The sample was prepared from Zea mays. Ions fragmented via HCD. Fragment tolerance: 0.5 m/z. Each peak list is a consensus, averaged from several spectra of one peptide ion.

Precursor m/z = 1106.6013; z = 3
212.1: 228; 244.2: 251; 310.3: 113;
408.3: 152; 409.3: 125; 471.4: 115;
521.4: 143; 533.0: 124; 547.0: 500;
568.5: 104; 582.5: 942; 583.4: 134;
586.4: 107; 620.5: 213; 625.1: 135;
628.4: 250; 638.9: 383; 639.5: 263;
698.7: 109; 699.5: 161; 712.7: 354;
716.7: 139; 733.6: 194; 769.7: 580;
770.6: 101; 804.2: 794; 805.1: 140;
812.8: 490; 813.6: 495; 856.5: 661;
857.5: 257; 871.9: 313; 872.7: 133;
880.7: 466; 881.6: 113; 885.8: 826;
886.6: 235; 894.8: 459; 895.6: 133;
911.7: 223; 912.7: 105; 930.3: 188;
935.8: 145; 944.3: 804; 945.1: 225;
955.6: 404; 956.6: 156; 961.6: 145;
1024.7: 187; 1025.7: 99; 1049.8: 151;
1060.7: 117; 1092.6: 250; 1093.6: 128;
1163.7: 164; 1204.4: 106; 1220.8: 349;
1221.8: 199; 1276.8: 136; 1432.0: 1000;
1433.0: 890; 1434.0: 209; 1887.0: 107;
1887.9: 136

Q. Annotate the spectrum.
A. 244.2 y2 +PK, 471.4 y4 +VQ, 586.4 y5 +D, 699.5 y6 +I, 911.7 y8 +VI, 1024.7 y9 +L, 1220.8 y11 +PV, 1432.0 y13 +PN, 716.7 y13^2, 628.4 b5, 856.5 b7 +LD, 955.6 b8 +V, 1092.6 b9 +H, 547.0 b9^2, 1163.7 b10 +A, 582.5 b10^2, 1276.8 b11 +L, 638.9 b11^2, 712.7 b12^2 +F, 769.7 b13^2 +N, 812.8 b14^2 +S, 894.8 b15^2 +Y, 1887.0 b16 +V, 944.3 b16^2, 1049.8 b18^2 +PN, 1204.4 b21^2 +PVL, 568.5 y5-H2O, 804.2 b14-H2O^2, 885.8 b15-H2O^2, 857.5 b7 13C, 912.7 y8 13C, 956.6 b8 13C, 1025.7 y9 13C, 1093.6 b9 13C, 1221.8 y11 13C, 1433.0 y13 13C, 1887.9 b16 13C

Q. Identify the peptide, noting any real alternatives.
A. LRENDLDVHALFNSYVPNPVLVIIDVQPK
Estimated probability: 0.99

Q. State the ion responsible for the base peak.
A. At m/z 1432.0 the ion is y13, which denotes the last 13 residues (PNPVLVIIDVQPK), charge 1+.